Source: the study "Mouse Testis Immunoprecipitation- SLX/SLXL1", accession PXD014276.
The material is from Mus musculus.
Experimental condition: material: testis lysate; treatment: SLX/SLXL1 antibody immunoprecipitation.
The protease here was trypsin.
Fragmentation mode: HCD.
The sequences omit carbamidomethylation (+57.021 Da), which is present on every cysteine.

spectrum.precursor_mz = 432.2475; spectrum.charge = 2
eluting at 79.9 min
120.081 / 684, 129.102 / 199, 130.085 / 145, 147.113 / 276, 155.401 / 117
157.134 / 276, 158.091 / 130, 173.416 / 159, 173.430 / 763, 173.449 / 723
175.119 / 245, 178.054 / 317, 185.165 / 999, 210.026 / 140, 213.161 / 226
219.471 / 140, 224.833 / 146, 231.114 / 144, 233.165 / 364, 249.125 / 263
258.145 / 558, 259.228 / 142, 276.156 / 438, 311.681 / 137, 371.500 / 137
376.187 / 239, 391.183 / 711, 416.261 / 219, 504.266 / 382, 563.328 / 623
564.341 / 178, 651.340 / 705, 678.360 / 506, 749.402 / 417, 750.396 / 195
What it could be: {"LVFIDEK": "secure, 99%"}
Elemental formula: C41H66N8O12
Calculated monoisotopic mass: 862.4800 Da
Error: +0.5 ppm
Bonds covered: 6 of 6
Observed mass: 862.480 Da
Residues whose order the peaks leave open: none
Ions assigned: 185.165 [a2] | 391.183 [y3] | 651.340 [y5] | 120.081 [imm. F] | 258.145 [y2-H2O] | 276.156 [y2] | 504.266 [y4] | 147.113 [y1] | 376.187 [int. FID] | 213.161 [b2] | 129.102 [y1-H2O] | 750.396 [y6] | 130.085 [y1-NH3]